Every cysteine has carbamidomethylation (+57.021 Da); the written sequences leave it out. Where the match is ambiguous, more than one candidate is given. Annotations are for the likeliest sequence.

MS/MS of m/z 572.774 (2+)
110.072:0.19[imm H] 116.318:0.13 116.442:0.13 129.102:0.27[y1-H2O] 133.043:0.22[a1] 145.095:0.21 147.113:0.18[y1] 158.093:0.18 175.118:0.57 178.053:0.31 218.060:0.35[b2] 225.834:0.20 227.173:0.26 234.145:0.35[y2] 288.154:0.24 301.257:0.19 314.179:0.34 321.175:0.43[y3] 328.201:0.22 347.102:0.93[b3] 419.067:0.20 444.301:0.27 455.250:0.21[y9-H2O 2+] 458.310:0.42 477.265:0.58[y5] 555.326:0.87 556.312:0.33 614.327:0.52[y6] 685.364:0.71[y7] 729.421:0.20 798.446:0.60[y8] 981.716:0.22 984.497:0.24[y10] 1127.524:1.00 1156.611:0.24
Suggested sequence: CGEIAHGVSSK [confident]
Chemical formula: C46H77N15O17S
Theoretical neutral mass: 1143.5343 Da
Bonds covered: 9 of 10
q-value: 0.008
Residues whose order the peaks leave open: G7-V8

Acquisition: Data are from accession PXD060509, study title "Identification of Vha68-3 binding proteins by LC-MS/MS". Derived from Drosophila melanogaster. Experimental condition: strain: S2 cell line; material: cells; extract: anti-HA immunoprecipitate, in-gel digest. Enzyme used for proteolysis: trypsin. Acquisition instrument: Orbitrap Fusion Lumos. These are deconvoluted peaks, so an ion of higher charge, the precursor included, can appear at its 1+ m/z.